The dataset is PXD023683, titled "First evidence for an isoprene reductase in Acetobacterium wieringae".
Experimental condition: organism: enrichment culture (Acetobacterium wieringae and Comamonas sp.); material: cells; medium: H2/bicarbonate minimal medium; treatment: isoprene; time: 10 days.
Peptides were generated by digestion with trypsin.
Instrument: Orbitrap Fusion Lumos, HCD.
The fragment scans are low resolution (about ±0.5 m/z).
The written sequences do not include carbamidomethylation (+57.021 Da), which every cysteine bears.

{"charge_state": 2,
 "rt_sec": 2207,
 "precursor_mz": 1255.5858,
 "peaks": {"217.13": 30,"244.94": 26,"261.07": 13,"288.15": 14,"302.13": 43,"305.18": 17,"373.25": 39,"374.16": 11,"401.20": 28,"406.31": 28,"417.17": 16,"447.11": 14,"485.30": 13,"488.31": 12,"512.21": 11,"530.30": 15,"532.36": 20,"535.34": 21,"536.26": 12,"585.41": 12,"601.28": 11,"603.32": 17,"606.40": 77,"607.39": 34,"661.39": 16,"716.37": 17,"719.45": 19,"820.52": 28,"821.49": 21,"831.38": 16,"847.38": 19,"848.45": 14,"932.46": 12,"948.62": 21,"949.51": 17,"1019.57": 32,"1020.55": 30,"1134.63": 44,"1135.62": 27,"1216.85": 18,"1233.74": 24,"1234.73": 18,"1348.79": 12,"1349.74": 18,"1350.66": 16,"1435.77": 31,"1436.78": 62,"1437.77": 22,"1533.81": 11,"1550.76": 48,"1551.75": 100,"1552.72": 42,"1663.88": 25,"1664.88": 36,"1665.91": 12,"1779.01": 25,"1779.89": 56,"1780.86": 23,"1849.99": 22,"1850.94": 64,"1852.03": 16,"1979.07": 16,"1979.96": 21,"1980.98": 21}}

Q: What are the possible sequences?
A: MIGVMEADIDSDVDAQTIAETGTK
Assignment confidence: confident, 99%

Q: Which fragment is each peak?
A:
m/z 217.13: a2
m/z 288.15: y3-NH3
m/z 302.13: b3
m/z 305.18: y3
m/z 373.25: a4
m/z 401.20: b4
m/z 406.31: y4
m/z 532.36: b5
m/z 535.34: y5
m/z 606.40: y6
m/z 607.39: y6 iso1
m/z 661.39: b6
m/z 719.45: y7
m/z 820.52: y8
m/z 847.38: b8
m/z 932.46: a9
m/z 948.62: y9
m/z 1019.57: y10
m/z 1134.63: y11
m/z 1135.62: y11 iso1
m/z 1233.74: y12
m/z 1234.73: y12 iso1
m/z 1348.79: y13
m/z 1435.77: y14
m/z 1533.81: y15-NH3
m/z 1550.76: y15
m/z 1663.88: y16
m/z 1779.01: y17
m/z 1849.99: y18
m/z 1979.07: y19
m/z 1979.96: y19 iso1

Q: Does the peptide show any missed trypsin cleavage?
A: Zero missed sites.

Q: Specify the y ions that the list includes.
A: y3, y4, y5, y6, y7, y8, y9, y10, y11, y12, y13, y14, y15, y16, y17, y18 and y19.

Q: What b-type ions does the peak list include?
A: b3, b4, b5, b6 and b8.